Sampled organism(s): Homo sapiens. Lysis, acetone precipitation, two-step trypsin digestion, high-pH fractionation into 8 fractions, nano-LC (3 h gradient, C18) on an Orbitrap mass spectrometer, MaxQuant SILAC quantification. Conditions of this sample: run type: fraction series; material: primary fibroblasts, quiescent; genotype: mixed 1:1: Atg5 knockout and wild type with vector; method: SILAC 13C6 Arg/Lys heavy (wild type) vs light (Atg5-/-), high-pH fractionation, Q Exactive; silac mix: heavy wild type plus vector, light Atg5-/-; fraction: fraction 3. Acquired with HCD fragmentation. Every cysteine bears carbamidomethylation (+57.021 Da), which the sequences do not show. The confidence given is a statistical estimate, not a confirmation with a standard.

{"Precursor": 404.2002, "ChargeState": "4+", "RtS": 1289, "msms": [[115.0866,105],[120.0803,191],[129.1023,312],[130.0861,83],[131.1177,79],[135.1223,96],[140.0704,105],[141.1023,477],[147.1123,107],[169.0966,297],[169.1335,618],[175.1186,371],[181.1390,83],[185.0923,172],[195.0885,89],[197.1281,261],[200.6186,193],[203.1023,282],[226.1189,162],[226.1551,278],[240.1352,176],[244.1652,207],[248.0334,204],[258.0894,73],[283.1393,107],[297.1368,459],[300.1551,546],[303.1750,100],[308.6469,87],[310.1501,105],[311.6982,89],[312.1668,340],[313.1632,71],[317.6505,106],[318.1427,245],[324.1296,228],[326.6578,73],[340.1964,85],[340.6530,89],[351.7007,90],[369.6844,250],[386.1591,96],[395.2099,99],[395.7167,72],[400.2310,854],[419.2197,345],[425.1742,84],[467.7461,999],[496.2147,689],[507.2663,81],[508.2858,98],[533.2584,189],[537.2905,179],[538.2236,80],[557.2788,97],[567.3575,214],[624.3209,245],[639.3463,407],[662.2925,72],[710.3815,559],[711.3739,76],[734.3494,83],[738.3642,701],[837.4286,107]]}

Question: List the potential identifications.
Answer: ATHGEPSPVNSHPQR 0.99

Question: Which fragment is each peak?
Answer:
* 467.7461 = y8++
* 400.2310 = y3+
* 738.3642 = y6+
* 496.2147 = b5+
* 169.1335 = int. PV-CO
* 297.1368 = b6++
* 175.1186 = y1+
* 419.2197 = y7++
* 312.1668 = y8+++
* 197.1281 = int. PV
* 369.6844 = y6++
* 624.3209 = y5+
* 324.1296 = int. HGE
* 200.6186 = y3++
* 537.2905 = y4+
* 185.0923 = int. PS
* 226.1189 = int. PQ
* 837.4286 = y7+
* 310.1501 = b3+
* 303.1750 = y2+
* 340.6530 = b7++
* 195.0885 = int. HG
* 425.1742 = int. THGE
* 662.2925 = b7-H2O+

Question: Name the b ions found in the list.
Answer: b3, b5, b6 and b7.

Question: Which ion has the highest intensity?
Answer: The ion at m/z 467.7461 is y8++, corresponding to the last 8 residues (PVNSHPQR), charge 2+.

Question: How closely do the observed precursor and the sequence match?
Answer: That is an error of +0.7 ppm, since the calculated m/z is 404.1999.

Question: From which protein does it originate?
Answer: Glutamine--fructose-6-phosphate aminotransferase [isomerizing] 1 (GFPT1, Q06210), residues 97 to 111.